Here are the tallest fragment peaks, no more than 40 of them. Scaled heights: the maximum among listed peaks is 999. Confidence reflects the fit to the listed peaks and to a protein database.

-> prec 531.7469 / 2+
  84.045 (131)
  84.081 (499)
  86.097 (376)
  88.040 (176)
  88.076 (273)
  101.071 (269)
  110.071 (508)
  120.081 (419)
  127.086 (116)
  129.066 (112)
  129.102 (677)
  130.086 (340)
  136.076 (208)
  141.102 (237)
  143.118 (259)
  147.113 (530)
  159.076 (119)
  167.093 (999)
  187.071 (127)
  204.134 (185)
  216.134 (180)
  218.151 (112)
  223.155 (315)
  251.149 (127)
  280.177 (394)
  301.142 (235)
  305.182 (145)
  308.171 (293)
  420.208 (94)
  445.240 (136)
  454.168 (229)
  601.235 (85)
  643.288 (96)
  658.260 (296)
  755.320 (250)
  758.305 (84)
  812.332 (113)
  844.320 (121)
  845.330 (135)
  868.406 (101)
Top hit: (+57.02)-HIGYDDSAK (confidence 45%) or H(+57.02)IGYDDSAK (confidence 30%)
The doubt is over which residue is modified.
Measured neutral mass: 1061.479 Da
What each peak is under the best match:
147.113  y1
218.151  y2
305.182  y3
420.208  y4
755.320  y7
868.406  y8
308.171  b2
643.288  b5
758.305  b6
845.330  b7
129.102  y1-18
130.086  y1-17
167.093  a1
280.177  a2
159.076  int SA
84.081  immonium K-17
86.097  immonium L/I
88.040  immonium D
110.071  immonium H
136.076  immonium Y

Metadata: Sample details: material: liver. The digestion used trypsin. Note that fragmentation was by HCD.